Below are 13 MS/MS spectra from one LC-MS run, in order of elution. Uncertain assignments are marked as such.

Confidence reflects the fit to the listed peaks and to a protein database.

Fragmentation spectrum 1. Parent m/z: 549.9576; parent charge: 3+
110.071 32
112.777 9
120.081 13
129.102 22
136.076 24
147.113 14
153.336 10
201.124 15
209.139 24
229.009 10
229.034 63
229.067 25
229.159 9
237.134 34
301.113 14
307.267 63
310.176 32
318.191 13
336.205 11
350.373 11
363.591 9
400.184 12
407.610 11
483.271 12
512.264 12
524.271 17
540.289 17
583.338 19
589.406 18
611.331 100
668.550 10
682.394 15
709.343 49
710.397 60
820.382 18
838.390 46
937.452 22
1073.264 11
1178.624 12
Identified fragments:
147.113 → y(1) +K
310.176 → y(2) +Y
524.271 → y(4) +DV
709.343 → y(6) +GQ
838.390 → y(7) +E
937.452 → y(8) +V
237.134 → b(2) +HV
336.205 → b(3) +V
483.271 → b(4) +F
540.289 → b(5) +G
611.331 → b(6) +A
710.397 → b(7) +V
129.102 → y(1)-H2O
820.382 → y(7)-H2O
318.191 → b(3)-H2O
209.139 → a(2)
583.338 → a(6)
301.113 → int. GQD
400.184 → int. GQDV
110.071 → Imm-H
120.081 → Imm-F
136.076 → Imm-Y
Best candidate: HVVFGAVVEGQDVYK picked at isotope +1
Confidence: 0.99
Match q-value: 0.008 | Residues the ladder does not order: H1-V2, G10-Q11, D12-V13

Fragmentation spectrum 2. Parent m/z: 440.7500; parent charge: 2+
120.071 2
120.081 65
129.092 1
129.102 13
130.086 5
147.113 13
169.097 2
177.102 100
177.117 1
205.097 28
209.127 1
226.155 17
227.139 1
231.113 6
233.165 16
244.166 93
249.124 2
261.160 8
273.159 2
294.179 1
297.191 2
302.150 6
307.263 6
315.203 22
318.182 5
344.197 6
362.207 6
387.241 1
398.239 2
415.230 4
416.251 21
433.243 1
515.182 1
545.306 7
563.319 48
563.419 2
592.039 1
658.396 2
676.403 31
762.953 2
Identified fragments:
147.113 → y(1) +K
244.166 → y(2) +P
315.203 → y(3) +A
416.251 → y(4) +T
563.319 → y(5) +F
676.403 → y(6) +I
205.097 → b(2) +GF
318.182 → b(3) +I
129.102 → y(1)-H2O
130.086 → y(1)-NH3
226.155 → y(2)-H2O
227.139 → y(2)-NH3
297.191 → y(3)-H2O
398.239 → y(4)-H2O
545.306 → y(5)-H2O
273.159 → y(5)-H2O 2+
658.396 → y(6)-H2O
177.102 → a(2)
169.097 → int. AP
231.113 → int. FT-H2O
233.165 → int. FI-CO
249.124 → int. FT
261.160 → int. FI
344.197 → int. IFT-H2O
362.207 → int. IFT
433.243 → int. IFTA
120.081 → Imm-F
Best candidate: GFIFTAPK
Confidence: 0.99
Mass error: +0.0 ppm | Residues the ladder does not order: G1-F2

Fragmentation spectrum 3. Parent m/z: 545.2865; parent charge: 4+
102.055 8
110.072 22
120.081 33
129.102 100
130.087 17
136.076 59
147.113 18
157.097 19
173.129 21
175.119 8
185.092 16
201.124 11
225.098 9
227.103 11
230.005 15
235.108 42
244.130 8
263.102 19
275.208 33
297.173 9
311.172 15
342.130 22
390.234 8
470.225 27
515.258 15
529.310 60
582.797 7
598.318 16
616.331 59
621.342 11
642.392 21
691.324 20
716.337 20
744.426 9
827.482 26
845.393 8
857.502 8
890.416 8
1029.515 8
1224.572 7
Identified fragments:
147.113 → y(1) +K
275.208 → y(2) +K
390.234 → y(3) +D
616.331 → y(5) +PE
744.426 → y(6) +K
857.502 → y(7) +I
185.092 → b(2) +PS
621.342 → b(6)
311.172 → b(6) 2+
1029.515 → b(9) +FFN
515.258 → b(9) 2+
129.102 → y(1)-H2O
130.087 → y(1)-NH3
598.318 → y(5)-H2O
157.097 → a(2)
173.129 → int. SI-CO
201.124 → int. SI
225.098 → int. SH
227.103 → int. PE
244.130 → int. DK
342.130 → int. PED
470.225 → int. KPED
102.055 → Imm-E
110.072 → Imm-H
120.081 → Imm-F
136.076 → Imm-Y
Best candidate: PSIVSHFFNYEIKPEDKK
Confidence: 0.99
Mass error: +0.5 ppm | Residues the ladder does not order: P1-S2, I3-H6, F7-N9, Y10-E11, P14-E15

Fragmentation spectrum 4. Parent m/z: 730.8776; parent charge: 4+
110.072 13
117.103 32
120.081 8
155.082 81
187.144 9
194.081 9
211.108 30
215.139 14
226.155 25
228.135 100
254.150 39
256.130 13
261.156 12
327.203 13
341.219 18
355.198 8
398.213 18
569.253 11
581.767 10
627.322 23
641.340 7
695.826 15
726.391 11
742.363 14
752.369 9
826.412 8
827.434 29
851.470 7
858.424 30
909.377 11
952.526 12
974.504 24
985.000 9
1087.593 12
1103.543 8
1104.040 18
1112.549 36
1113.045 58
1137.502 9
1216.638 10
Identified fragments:
261.156 → y(2) +NK
398.213 → y(3) +H
627.322 → y(5) +TQ
726.391 → y(6) +V
827.434 → y(7) +T
974.504 → y(8) +F
1087.593 → y(9) +L
1216.638 → y(10) +E
1112.549 → y(19) 2+
826.412 → y(22) 3+ +PGV
228.135 → b(2) +VQ
341.219 → b(3) +L
1103.543 → y(19)-H2O 2+
1104.040 → y(19)-NH3 2+
211.108 → b(2)-NH3
155.082 → int. PG
187.144 → int. LT-CO
215.139 → int. LT
254.150 → int. PGV
256.130 → int. TPG
355.198 → int. TPGV
110.072 → Imm-H
120.081 → Imm-F
1113.045 → y(19) 2+ 13C
Best candidate: VQLTPGVPYSHTAHDVELFTVTQHNK picked at isotope +2
Confidence: 0.90
Residues the ladder does not order: V1-Q2, P5-V7, P8-V16, T22-Q23, N25-K26

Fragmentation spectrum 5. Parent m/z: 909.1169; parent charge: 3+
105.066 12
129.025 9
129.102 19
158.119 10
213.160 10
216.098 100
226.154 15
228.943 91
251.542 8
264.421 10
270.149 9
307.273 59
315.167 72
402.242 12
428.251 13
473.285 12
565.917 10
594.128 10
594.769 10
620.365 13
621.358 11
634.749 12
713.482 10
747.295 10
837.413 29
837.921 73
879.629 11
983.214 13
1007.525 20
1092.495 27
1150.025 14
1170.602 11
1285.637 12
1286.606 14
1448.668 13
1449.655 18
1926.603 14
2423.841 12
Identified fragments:
402.242 → y(3) +QVR
473.285 → y(4) +A
1007.525 → y(10)
1170.602 → y(11) +Y
1285.637 → y(12) +D
1448.668 → y(13) +Y
837.413 → y(15) 2+ +PK
216.098 → b(2) +SQ
315.167 → b(3) +V
428.251 → b(4) +I
837.921 → y(15) 2+ 13C
Best candidate: SQVILSSGYDPKYDYGGSSVFAQVR picked at isotope +2
Confidence: 0.90
Residues the ladder does not order: S1-Q2, L5-D10, P11-K12, G16-F21, Q23-R25

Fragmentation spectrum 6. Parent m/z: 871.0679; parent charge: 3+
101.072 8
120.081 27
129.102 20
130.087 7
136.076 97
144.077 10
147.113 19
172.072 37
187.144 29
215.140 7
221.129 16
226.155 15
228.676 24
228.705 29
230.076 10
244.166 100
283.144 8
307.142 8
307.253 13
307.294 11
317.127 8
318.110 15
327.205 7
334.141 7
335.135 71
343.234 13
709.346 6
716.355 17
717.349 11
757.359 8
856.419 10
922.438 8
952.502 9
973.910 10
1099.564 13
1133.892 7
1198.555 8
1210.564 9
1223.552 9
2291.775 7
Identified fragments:
147.113 → y(1) +K
244.166 → y(2) +P
343.234 → y(3) +V
952.502 → y(8)
1099.564 → y(9) +F
922.438 → y(15) 2+
172.072 → b(2) +NG
335.135 → b(3) +Y
129.102 → y(1)-H2O
130.087 → y(1)-NH3
226.155 → y(2)-H2O
317.127 → b(3)-H2O
318.110 → b(3)-NH3
144.077 → a(2)
307.142 → a(3)
230.076 → int. DN
334.141 → int. FAD
101.072 → Imm-Q
120.081 → Imm-F
136.076 → Imm-Y
Best candidate: NGYFADVDNNC(cam)QIFHVC(cam)NVVPK picked at isotope +1
Confidence: 0.90
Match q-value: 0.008 | Residues the ladder does not order: N1-G2, F4-V7, D8-I13, H15-V19

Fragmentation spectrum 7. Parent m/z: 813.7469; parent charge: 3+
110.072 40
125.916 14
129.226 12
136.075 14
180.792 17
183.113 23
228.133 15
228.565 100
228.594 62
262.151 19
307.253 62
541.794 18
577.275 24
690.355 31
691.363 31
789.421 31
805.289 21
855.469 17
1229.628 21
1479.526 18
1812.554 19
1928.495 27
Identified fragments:
262.151 → y(2) +SR
577.275 → y(4) +WE
690.355 → y(5) +L
789.421 → y(6) +V
228.133 → b(2) +LN
691.363 → b(6)
110.072 → Imm-H
Best candidate: LNPQHTVPTINDNGFVLWESR picked at isotope +2
Confidence: 0.60
Also possible: LNPQHTVPTINDN(deam)GFVLWESR picked at isotope +1, 0.20; LNPQHTVPTIN(deam)DNGFVLWESR picked at isotope +1, 0.05
The 1 Da shift has two readings: isotope or deamidation.

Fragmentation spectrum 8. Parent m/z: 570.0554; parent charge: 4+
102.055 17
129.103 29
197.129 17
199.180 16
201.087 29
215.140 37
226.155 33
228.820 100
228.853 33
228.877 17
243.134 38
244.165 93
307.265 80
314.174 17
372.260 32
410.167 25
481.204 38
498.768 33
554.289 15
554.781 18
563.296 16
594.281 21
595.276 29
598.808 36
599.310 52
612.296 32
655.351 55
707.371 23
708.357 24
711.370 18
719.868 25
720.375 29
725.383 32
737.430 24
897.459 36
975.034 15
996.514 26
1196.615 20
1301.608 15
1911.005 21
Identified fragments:
244.165 → y(2) +PK
372.260 → y(3) +K
737.430 → y(6) +EHV
897.459 → y(7) +C(cam)
498.768 → y(8) 2+ +V
1196.615 → y(10) +AE
598.808 → y(10) 2+
655.351 → y(11) 2+ +L
719.868 → y(12) 2+ +E
612.296 → b(6)
725.383 → b(7) +L
129.103 → y(1)-H2O
226.155 → y(2)-H2O
554.289 → y(9)-H2O 2+
554.781 → y(9)-NH3 2+
410.167 → b(4)-H2O
481.204 → b(5)-H2O
594.281 → b(6)-H2O
595.276 → b(6)-NH3
707.371 → b(7)-H2O
708.357 → b(7)-NH3
102.055 → a(1)
201.087 → int. AE
215.140 → int. IE-CO
243.134 → int. IE
599.310 → y(10) 2+ 13C
720.375 → y(12) 2+ 13C
Best candidate: ENSPALLIELAEVC(cam)EHVKPK picked at isotope +1
Confidence: 0.99
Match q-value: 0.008 | Residues the ladder does not order: E1-L6, A11-E12, E15-V17, P19-K20

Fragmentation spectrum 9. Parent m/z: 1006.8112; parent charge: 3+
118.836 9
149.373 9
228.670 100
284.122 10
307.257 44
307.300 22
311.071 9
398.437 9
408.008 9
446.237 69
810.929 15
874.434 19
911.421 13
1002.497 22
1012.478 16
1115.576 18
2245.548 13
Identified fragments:
446.237 → y(4)
874.434 → y(8)
1002.497 → y(9) +Q
1115.576 → y(10) +L
911.421 → b(7)
1012.478 → b(8) +T
Best candidate: REDYTFVTGPSEYEDILQSNNLPSSR picked at isotope +1
Confidence: 0.60

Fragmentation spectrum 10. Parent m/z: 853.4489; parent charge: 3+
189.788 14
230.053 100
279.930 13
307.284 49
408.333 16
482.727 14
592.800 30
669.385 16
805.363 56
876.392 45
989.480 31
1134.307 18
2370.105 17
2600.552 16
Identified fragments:
805.363 → y(7)
876.392 → y(8) +A
989.480 → y(9) +L
669.385 → b(5)
592.800 → b(9) 2+
Best candidate: RQVWVNC(cam)QLALSILAGQEGC(cam)VR picked at isotope +1
Confidence: 0.60

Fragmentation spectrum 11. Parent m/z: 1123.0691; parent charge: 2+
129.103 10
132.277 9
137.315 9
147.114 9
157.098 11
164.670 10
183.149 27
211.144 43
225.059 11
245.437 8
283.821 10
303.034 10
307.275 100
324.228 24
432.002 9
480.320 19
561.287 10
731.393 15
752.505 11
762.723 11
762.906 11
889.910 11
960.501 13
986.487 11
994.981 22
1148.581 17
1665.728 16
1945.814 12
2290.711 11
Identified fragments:
147.114 → y(1) +K
561.287 → y(5)
731.393 → y(7) +GL
960.501 → y(9) +TQ
1148.581 → y(11) +ST
1665.728 → y(16)
889.910 → y(17) 2+ +L
994.981 → y(19) 2+ +PL
157.098 → b(2) +GV
986.487 → y(19)-NH3 2+
129.103 → a(2)
324.228 → int. PLL
Best candidate: GVVPLLGTDDESTTQGLDDLAK picked at isotope +1
Confidence: 0.90
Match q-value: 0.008 | Residues the ladder does not order: G1-V2, P4-L5, G7-E11, S12-T13, T14-Q15, G16-L17, D18-A21

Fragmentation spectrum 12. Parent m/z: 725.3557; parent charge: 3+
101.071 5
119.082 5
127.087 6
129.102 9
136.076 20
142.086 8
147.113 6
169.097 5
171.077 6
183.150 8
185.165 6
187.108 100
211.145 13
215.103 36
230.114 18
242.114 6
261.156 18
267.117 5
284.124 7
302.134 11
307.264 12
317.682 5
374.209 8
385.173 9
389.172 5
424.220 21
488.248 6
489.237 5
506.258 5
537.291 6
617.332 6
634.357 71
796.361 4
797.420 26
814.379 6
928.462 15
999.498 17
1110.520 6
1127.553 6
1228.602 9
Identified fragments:
147.113 → y(1) +K
261.156 → y(2) +N
424.220 → y(3) +Y
634.357 → y(5) +PL
317.682 → y(5) 2+
797.420 → y(6) +Y
928.462 → y(7) +M
999.498 → y(8) +A
1127.553 → y(9) +Q
1228.602 → y(10) +T
215.103 → b(2) +DV
302.134 → b(3) +S
129.102 → y(1)-H2O
617.332 → y(5)-NH3
1110.520 → y(9)-NH3
284.124 → b(3)-H2O
385.173 → b(4)-H2O
187.108 → a(2)
183.150 → int. PL-CO
211.145 → int. PL
230.114 → int. TQ
374.209 → int. YPL
488.248 → int. PLYN
101.071 → Imm-Q
136.076 → Imm-Y
Best candidate: DVSTAETQLTQAMYPLYNK picked at isotope +1
Confidence: 0.99
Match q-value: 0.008 | Residues the ladder does not order: D1-V2, T4-L9, P15-L16

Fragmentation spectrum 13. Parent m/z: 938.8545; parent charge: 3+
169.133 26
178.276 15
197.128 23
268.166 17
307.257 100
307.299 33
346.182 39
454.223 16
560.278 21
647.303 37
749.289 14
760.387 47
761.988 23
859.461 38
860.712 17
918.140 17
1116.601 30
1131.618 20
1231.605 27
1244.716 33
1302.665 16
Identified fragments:
346.182 → y(3) +GNR
560.278 → y(5) +VD
647.303 → y(6) +S
760.387 → y(7) +L
859.461 → y(8) +V
1116.601 → y(11) +SGL
1231.605 → y(12) +D
1302.665 → y(13) +A
1131.618 → b(10)
1244.716 → b(11) +L
169.133 → int. PV-CO
197.128 → int. PV
268.166 → int. PVA
Best candidate: AFIQTTKVELLPVAADSGLVLSVDGNR picked at isotope +1
Confidence: 0.90
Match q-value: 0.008 | Residues the ladder does not order: A1-L10, P12-A14, S17-L19, V23-D24, G25-R27

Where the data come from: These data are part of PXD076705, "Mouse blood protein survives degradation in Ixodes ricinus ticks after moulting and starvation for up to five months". Sample source (organism): Ixodes ricinus. Conditions of this sample: material: whole tick protein extract (pooled ticks). Digest: trypsin. Mass spectrometer: Q Exactive HF. Fragmentation method: HCD.